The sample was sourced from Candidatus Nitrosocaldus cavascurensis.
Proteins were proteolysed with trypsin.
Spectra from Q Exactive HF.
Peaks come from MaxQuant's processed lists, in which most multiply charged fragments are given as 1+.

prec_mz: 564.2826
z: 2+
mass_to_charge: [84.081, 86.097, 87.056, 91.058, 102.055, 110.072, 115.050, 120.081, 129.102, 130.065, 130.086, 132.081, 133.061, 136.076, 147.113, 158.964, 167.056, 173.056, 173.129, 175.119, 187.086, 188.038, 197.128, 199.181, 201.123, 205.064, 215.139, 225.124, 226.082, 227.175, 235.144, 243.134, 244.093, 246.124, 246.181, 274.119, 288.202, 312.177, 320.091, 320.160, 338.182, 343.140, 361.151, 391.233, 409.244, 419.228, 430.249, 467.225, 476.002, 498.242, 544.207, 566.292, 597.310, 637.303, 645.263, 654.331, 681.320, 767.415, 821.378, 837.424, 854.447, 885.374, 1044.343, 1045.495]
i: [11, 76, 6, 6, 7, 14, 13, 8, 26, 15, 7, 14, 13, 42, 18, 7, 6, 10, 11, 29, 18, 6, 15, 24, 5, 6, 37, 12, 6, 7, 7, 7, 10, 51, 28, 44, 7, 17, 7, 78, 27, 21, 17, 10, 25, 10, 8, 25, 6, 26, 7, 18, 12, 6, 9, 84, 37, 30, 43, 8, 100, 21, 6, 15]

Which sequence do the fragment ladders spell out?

At charge 2+, a precursor m/z of 564.2826 gives a neutral mass of 1126.551 Da.

y series, C-terminal end first, starting from the mass of water plus a proton (19.018):
y1 175.119: +156.101 = R
y2 312.177: +137.058 = H
y? 498.242: +186.065 = a gap that fits W, or A + D, or E + G (order open)
y? 597.310: +99.068 = V
y? 654.331: +57.021 = G
y? 767.415: +113.084 = L/I
y? 854.447: +87.032 = S
Spacing between the final y ion and MH+: 273.11 = a gap that fits S + W (order open)

Reading from the N-terminal end, the b series starts at a proton (1.007):
b2 274.119: +273.112 = a gap that fits S + W (order open)
b3 361.151: +87.032 = S

That gives {273.112}SLGV{186.065}HR; these steps do not settle the rest. L = Leu or Ile.

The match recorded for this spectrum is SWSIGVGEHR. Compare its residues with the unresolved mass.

273.112 Da is SW, whose residues add up to 273.111.
186.065 Da is GE, whose residues add up to 186.064.
Peptide mass: 1126.552 Da (calculated).

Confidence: high, 99%
Labelled peaks: 86.10 -> imm(L/I), 102.06 -> imm(E), 110.07 -> imm(H), 173.13 -> internal SI-CO, 175.12 -> y1, 201.12 -> internal SI, 246.12 -> a2, 274.12 -> b2, 312.18 -> y2, 343.14 -> b3-H2O, 361.15 -> b3, 498.24 -> y4, 597.31 -> y5, 637.30 -> y6-NH3, 654.33 -> y6, 767.42 -> y7, 837.42 -> y8-NH3, 854.45 -> y8